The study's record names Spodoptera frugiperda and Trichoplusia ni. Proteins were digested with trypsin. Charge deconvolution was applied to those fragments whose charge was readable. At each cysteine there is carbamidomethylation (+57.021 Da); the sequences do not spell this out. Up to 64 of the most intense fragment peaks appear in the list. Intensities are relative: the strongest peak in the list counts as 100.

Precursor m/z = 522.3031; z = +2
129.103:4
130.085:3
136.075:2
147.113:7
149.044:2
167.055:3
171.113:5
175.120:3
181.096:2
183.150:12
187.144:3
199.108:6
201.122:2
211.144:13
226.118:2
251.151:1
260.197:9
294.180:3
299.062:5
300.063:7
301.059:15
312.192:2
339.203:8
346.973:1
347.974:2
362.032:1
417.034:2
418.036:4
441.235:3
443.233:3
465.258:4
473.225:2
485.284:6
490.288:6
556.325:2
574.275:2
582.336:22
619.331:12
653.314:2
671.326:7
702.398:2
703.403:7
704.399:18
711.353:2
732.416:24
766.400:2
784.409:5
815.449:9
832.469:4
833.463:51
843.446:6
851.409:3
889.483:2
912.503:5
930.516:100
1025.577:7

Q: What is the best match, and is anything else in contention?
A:
* LPTLETEIK | 0.99

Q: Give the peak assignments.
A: 147.113 -> y1 +K | 260.197 -> y2 +I | 490.288 -> y4 +TE | 619.331 -> y5 +E | 732.416 -> y6 +L | 833.463 -> y7 +T | 930.516 -> y8 +P | 211.144 -> b2 +LP | 312.192 -> b3 +T | 784.409 -> b7 | 129.103 -> y1-H2O | 130.085 -> y1-NH3 | 815.449 -> y7-H2O | 912.503 -> y8-H2O | 294.180 -> b3-H2O | 766.400 -> b7-H2O | 183.150 -> a2 | 171.113 -> PT-CO internal | 181.096 -> PT-H2O internal | 199.108 -> PT internal | 441.235 -> PTLE internal | 473.225 -> LETE internal | 671.326 -> PTLETE internal

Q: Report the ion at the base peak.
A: Peak at m/z 930.516, assigned y8: the last 8 residues (PTLETEIK), charge 1+.

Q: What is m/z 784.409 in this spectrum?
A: m/z: 784.409 | Ion: b7 | Description: the first 7 residues (LPTLETE), charge 1+